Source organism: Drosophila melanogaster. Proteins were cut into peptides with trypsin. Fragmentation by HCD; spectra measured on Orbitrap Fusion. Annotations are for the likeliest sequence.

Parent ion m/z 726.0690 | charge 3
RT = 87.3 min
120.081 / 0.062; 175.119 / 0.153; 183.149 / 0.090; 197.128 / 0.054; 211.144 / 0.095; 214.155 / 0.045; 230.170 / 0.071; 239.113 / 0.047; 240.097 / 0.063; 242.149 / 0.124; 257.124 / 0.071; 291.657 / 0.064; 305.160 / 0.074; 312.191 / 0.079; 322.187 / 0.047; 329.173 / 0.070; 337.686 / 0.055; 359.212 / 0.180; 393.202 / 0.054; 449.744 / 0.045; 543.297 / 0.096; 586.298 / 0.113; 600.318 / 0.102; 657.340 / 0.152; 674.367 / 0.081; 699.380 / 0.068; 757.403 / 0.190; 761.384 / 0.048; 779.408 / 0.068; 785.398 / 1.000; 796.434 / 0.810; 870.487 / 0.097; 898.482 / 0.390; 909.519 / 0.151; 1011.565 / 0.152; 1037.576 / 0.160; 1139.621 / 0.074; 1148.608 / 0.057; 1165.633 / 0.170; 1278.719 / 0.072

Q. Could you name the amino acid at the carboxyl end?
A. The residue is arginine (R).

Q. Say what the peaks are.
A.
y1	175.119
y2	322.187
y4	586.298
y5	699.380
y6	796.434
y7	909.519
y8	1037.576
y9	1165.633
y10	1278.719
b1	359.212
b3	543.297
b4	600.318
b5	657.340
b6	785.398
b7	898.482
b8	1011.565
b9	1139.621
y2-17	305.160
y6-17	779.408
y9-17	1148.608
a6	757.403
a7	870.487
internal IP-28	183.149
internal IP	211.144
internal QI-28	214.155
internal QI	242.149
internal QQ	257.124
internal PLT	312.191
F immonium	120.081
intact tag	230.170

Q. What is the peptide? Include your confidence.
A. [TMT6plex]-EPSGGQILQQIPLTYFR
Confidence: almost certain, 99%